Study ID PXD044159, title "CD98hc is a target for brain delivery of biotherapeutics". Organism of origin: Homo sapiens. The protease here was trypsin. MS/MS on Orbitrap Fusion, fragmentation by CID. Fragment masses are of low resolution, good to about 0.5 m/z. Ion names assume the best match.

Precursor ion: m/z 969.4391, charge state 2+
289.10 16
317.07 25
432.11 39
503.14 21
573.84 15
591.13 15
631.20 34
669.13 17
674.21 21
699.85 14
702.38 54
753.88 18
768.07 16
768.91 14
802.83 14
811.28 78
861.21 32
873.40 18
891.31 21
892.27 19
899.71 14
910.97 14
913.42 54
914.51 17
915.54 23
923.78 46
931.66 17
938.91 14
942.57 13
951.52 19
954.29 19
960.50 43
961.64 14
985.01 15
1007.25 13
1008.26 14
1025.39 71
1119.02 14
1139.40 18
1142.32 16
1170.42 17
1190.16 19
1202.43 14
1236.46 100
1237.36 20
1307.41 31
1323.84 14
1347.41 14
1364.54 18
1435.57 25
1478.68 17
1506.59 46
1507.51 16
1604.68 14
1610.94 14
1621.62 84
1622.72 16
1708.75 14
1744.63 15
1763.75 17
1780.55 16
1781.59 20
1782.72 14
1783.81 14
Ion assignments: 289.10 = a1+ | 317.07 = b1+ or y2-H2O+ | 432.11 = y3+ | 503.14 = y4+ | 631.20 = y6+ | 702.38 = b4+ | 811.28 = y14++ | 913.42 = b6+ | 914.51 = b6+ isotope | 960.50 = parent-H2O++ | 1025.39 = y9+ | 1139.40 = y10+ | 1170.42 = b8+ | 1236.46 = y11+ | 1237.36 = y11+ isotope | 1307.41 = b9+ | 1347.41 = b10-NH3+ or y12-NH3+ | 1364.54 = y12+ or b10+ | 1435.57 = b11+ | 1506.59 = b12+ | 1621.62 = y14+ | 1622.72 = y14+ isotope | 1763.75 = b14+
Candidate: [TMT6plex]-SPC[Carbamidomethyl]QPNPC[Carbamidomethyl]HGAAPC[Carbamidomethyl]R, 99%
Chemical formula: C75[13C]4H125N26[15N]O24S3; Precursor mass error: -1.1 ppm; Intensity explained: 55%; Source protein: Agrin (AGRN, O00468); Stretches of unproven order: P2-Q4, P7-C8, G10-A11, P13-C14